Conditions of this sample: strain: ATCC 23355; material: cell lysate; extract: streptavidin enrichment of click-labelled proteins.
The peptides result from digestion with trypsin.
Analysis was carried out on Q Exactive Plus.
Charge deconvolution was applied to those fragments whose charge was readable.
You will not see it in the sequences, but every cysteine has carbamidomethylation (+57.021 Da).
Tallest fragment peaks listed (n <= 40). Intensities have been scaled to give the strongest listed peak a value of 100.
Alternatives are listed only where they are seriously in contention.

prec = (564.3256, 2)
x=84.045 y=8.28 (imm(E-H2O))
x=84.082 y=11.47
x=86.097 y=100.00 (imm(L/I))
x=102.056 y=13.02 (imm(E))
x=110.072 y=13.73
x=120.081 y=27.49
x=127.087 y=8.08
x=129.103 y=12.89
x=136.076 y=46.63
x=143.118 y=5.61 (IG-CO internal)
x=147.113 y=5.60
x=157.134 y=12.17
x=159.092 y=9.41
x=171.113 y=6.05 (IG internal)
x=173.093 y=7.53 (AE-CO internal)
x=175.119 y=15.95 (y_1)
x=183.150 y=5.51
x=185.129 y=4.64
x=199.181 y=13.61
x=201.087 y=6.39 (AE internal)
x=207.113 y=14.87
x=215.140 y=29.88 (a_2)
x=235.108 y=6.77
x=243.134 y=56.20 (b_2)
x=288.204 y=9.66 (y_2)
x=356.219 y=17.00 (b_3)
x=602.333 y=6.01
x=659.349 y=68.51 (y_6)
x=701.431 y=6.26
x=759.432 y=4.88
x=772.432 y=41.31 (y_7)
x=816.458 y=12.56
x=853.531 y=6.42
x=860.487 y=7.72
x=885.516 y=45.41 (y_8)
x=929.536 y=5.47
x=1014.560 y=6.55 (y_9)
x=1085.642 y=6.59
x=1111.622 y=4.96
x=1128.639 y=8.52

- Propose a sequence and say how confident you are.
  LELIGNAELR (prob. 0.99)

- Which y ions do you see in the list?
  y1, y2, y6, y7, y8 and y9.